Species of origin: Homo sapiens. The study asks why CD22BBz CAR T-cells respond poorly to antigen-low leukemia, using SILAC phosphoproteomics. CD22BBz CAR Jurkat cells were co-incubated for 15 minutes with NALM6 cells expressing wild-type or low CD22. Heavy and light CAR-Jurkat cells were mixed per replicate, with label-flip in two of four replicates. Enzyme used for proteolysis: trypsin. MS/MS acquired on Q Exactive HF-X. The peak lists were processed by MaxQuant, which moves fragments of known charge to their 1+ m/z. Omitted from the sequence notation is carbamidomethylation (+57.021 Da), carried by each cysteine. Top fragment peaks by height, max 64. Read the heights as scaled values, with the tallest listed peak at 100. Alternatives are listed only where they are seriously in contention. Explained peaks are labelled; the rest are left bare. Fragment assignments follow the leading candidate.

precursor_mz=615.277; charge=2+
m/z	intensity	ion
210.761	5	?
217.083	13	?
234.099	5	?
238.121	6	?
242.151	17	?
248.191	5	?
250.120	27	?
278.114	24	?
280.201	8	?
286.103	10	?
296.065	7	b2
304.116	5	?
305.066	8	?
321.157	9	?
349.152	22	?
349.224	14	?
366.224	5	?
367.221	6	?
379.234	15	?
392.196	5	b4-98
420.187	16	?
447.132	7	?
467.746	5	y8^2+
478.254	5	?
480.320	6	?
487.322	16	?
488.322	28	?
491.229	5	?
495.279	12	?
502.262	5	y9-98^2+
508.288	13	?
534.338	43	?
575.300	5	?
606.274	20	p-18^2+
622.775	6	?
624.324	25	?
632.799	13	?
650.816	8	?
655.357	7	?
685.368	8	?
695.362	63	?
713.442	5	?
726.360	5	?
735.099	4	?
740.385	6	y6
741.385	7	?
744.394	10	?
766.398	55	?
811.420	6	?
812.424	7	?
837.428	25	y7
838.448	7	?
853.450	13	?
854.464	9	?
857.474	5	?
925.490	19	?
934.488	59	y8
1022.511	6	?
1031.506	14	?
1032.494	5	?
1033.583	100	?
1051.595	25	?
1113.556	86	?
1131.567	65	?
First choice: QS[+79.9663]PPPQPWGR, probability 90%
Modifications: phosphorylation on S2
Molecular formula: C52H77N16O17P
Intensity explained: 12%
Bond coverage: 3 of 9
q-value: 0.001
Taxon: Homo sapiens
Neutral mass: 1228.539 Da
Residues the ladder does not order: Q1-S2, P5-R10